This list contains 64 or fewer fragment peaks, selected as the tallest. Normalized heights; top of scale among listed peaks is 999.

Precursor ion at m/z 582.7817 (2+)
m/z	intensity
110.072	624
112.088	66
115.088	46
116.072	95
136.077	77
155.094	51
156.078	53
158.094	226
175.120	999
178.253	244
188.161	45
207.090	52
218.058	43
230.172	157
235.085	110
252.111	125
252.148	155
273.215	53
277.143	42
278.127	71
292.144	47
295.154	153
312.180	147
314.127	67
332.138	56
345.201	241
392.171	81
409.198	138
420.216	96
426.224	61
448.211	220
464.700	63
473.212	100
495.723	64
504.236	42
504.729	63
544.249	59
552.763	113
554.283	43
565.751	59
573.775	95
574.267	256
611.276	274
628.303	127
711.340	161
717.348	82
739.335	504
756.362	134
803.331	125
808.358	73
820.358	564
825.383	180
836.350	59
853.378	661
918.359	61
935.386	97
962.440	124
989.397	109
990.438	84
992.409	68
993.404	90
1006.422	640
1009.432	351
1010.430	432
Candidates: {"(tmt)-DCYQNHR": 0.99}
Cleavages seen: 6 of 6
Measured neutral mass: 1163.549 Da
Matched peaks:
110.072	624	imm H
112.088	66	imm R-NH3
115.088	46	unassigned
116.072	95	unassigned
136.077	77	imm Y
155.094	51	unassigned
156.078	53	unassigned
158.094	226	y1-NH3
175.120	999	y1
178.253	244	unassigned
188.161	45	unassigned
207.090	52	unassigned
218.058	43	unassigned
230.172	157	cleaved tag
235.085	110	unassigned
252.111	125	int. NH
252.148	155	unassigned
273.215	53	unassigned
277.143	42	unassigned
278.127	71	unassigned
292.144	47	unassigned
295.154	153	y2-NH3
312.180	147	y2
314.127	67	unassigned
332.138	56	unassigned
345.201	241	b1
392.171	81	unassigned
409.198	138	y3-NH3
420.216	96	a2
426.224	61	y3
448.211	220	b2
464.700	63	unassigned
473.212	100	unassigned
495.723	64	b6(2+)
504.236	42	unassigned
504.729	63	unassigned
544.249	59	unassigned
552.763	113	unassigned
554.283	43	y4
565.751	59	unassigned
573.775	95	parent-H2O(2+)
574.267	256	parent-NH3(2+)
611.276	274	b3
628.303	127	unassigned
711.340	161	a4
717.348	82	y5
739.335	504	b4
756.362	134	unassigned
803.331	125	y6-NH3
808.358	73	unassigned
820.358	564	y6
825.383	180	a5
836.350	59	b5-NH3
853.378	661	b5
918.359	61	unassigned
935.386	97	unassigned
962.440	124	a6
989.397	109	unassigned
990.438	84	b6
992.409	68	unassigned
993.404	90	unassigned
1006.422	640	unassigned
1009.432	351	unassigned
1010.430	432	unassigned

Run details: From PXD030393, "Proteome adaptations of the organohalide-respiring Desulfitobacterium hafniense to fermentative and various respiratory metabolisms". Sample: Desulfitobacterium hafniense DCB-2. Sample details: strain: DCB-2; material: cells; extract: OFF-Gel peptide fraction; fraction: 04. The peptides result from digestion with trypsin. MS/MS on Orbitrap Fusion Lumos, fragmentation by HCD.